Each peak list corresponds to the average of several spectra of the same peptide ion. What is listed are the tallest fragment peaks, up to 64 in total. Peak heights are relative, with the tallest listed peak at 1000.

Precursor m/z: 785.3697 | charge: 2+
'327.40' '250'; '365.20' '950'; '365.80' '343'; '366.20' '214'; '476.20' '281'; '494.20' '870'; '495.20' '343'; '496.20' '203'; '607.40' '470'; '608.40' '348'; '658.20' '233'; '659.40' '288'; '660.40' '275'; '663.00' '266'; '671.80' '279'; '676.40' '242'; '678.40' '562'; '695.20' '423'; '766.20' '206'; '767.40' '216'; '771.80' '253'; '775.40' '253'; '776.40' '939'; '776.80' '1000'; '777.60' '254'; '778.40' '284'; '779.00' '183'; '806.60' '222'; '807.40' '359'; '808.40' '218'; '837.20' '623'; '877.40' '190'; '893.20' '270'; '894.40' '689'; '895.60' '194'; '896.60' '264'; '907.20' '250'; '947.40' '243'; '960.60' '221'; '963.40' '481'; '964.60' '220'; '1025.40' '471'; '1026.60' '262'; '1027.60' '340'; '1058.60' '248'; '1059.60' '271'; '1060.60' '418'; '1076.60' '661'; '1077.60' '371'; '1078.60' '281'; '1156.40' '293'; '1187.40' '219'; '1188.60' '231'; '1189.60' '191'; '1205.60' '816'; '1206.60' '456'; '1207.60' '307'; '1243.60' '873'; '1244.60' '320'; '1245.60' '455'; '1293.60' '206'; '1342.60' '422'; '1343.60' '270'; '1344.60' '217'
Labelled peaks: 365.20 y3 +SMK | 494.20 y4 +E | 607.40 y5 +L | 678.40 y6 +A | 807.40 y7 +E | 894.40 y8 +S | 1025.40 y9 +M | 1156.40 y10 +M | 1243.60 y11 +S | 1342.60 y12 +V | 671.80 y12++ | 676.40 b6 | 963.40 b9 +SEA | 1076.60 b10 +L | 1205.60 b11 +E | 476.20 y4-H2O | 877.40 y8-NH3 | 663.00 y12-H2O++ | 659.40 b6-NH3 | 1058.60 b10-H2O | 1188.60 b11-NH3 | 776.40 precursor-H2O++ | 495.20 y4 isotope | 808.40 y7 isotope | 895.60 y8 isotope | 964.60 b9 isotope | 1026.60 y9 isotope | 1077.60 b10 isotope | 1189.60 b11-NH3 isotope | 1206.60 b11 isotope | 1244.60 y11 isotope | 1343.60 y12 isotope
Top hit: NLVSMMSEALESMK
ID confidence: secure
PTMs: none | Share of listed intensity explained: 58% | Bonds covered: 10 of 13 | Order not shown by the fragments: N1-L2, S12-K14

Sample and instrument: Organism: Danio rerio. Peptide fragmentation: CID. The fragment scans are low resolution (about ±0.5 m/z).